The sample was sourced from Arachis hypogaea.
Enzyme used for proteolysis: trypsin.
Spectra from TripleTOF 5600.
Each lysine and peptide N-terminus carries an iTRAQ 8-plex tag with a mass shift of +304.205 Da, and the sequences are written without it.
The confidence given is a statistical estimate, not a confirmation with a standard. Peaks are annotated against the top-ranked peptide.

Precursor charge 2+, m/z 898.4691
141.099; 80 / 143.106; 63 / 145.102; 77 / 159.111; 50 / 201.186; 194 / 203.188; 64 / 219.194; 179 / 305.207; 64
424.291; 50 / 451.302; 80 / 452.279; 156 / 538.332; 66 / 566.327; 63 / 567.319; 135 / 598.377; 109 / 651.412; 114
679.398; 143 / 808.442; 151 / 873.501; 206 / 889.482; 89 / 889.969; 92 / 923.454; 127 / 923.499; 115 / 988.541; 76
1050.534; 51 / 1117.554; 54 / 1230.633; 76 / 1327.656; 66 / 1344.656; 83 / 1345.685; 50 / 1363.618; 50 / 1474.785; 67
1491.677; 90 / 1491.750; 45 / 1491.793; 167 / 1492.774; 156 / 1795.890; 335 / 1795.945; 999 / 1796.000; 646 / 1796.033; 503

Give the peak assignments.
598.377  y2 +FK
873.501  y5 +TSS
988.541  y6 +D
1117.554  y7 +E
1230.633  y8 +L
1344.656  y9 +N
452.279  b1 +F
566.327  b2 +N
679.398  b3 +L
808.442  b4 +E
923.454  b5 +D
1327.656  b9-H2O
424.291  a1
538.332  a2
651.412  a3
889.482  precursor-H2O 2+
889.969  precursor-NH3 2+
1795.945  precursor
305.207  tag ion

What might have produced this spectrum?
1. FNLEDTSSFK	99%